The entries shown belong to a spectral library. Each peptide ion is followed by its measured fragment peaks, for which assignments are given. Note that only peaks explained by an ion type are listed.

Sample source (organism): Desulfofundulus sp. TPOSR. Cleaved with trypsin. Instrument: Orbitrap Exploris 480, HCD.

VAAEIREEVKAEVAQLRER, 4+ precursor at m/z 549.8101
(101.071,19) (Imm-Q)
(143.118,223) (a2)
(158.093,162) (y1-17)
(171.113,166) (b2)
(175.120,109) (y1)
(242.151,22) (b3)
(400.568,28) (y10^3)
(433.593,22) (y11^3)
(436.259,47) (y7^2)
(500.782,28) (y8^2)
(507.282,28) (y17^4)
(525.043,52) (y18^4)
(525.293,59) (y18^4 iso1)
(536.300,154) (y9^2)
(571.656,25) (y14^3)
(600.348,55) (y10^2)
(609.348,185) (y15^3)
(649.879,22) (y11^2)
(652.363,131) (y16^3)
(676.043,870) (y17^3)
(699.722,999) (y18^3)
(752.394,19) (b7-17)
(898.465,50) (b8)
Confidence: confident, 99%

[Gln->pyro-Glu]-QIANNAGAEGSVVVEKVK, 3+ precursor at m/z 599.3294
(101.071,48) (Imm-Q)
(102.055,316) (Imm-E)
(129.066,133) (internal AG)
(129.103,254) (y1-18)
(130.087,67) (y1-17)
(147.113,147) (y1)
(158.094,46) (internal AN-28)
(171.150,100) (internal VV-28)
(186.088,145) (internal AN)
(197.129,262) (a2)
(199.145,71) (internal VV)
(201.087,72) (internal AE)
(229.094,49) (internal NN)
(240.136,77) (internal EK-18)
(246.182,96) (y2)
(258.110,81) (internal GAE)
(258.146,51) (internal EK)
(296.160,51) (b3)
(300.132,52) (internal ANN)
(301.698,38) (y5^2)
(351.233,123) (y6^2)
(357.214,86) (internal VEK)
(374.278,169) (y3)
(400.768,53) (y7^2)
(444.282,49) (y8^2)
(456.285,120) (internal VVEK)
(472.794,111) (y9^2)
(485.310,55) (y4-18)
(503.320,365) (y4)
(507.220,76) (b5-17)
(528.310,99) (y10-18^2)
(537.318,140) (y10^2)
(572.835,78) (y11^2)
(578.257,37) (b6-17)
(601.345,238) (y12^2)
(602.389,796) (y5)
(634.297,52) (b7-18)
(636.865,171) (y13^2)
(685.374,49) (y14-17^2)
(693.887,115) (y14^2)
(701.458,999) (y6)
(705.328,40) (b8-18)
(742.387,60) (y15-17^2)
(777.911,54) (y16-17^2)
(786.427,44) (y16^2)
(786.923,52) (y16^2 iso1)
(800.528,290) (y7)
(887.559,197) (y8)
(926.576,48) (y9-18)
(944.581,547) (y9)
(1073.625,252) (y10)
(1144.666,62) (y11)
(1201.683,166) (y12)
Confidence: probable, 90%

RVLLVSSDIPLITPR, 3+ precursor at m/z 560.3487
(175.120,221) (y1)
(233.167,203) (b4-17^2)
(255.146,105) (y2-17)
(348.726,378) (y6^2)
(373.217,103) (y3)
(482.345,113) (b4)
(486.303,324) (y4)
(581.417,146) (b5)
(590.835,139) (y11-17^2)
(599.388,191) (y5)
(696.444,949) (y6)
(870.509,999) (b8)
(983.590,209) (b9)
Confidence: confident, 99%